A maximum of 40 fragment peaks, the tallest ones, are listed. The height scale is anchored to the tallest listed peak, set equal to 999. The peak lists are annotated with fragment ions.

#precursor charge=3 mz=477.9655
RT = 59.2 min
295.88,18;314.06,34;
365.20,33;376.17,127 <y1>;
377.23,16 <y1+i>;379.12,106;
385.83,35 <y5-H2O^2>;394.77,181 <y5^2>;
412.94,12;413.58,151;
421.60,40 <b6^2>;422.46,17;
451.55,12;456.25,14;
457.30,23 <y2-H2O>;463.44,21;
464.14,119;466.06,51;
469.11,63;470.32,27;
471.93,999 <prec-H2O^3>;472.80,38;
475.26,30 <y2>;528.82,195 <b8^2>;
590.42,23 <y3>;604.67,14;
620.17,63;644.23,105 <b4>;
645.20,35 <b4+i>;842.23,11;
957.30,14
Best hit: (+229.16)-LSLTPTDVK(+229.16)
Confidence in the match: 0.95
Monoisotopic mass: 1430.8750 Da
Precursor mass error: -0.2 ppm
Cleavages seen: 4 of 8
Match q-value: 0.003
From protein: Ataxin-2-like protein (Atxn2l, Q7TQH0)
Location: 502-510
Neutral mass: 1430.875 Da

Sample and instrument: The sample was taken from Mus musculus. Proteins were proteolysed with trypsin. The data were collected using CID fragmentation. Low-resolution MS/MS; allow 0.5 m/z on fragment masses.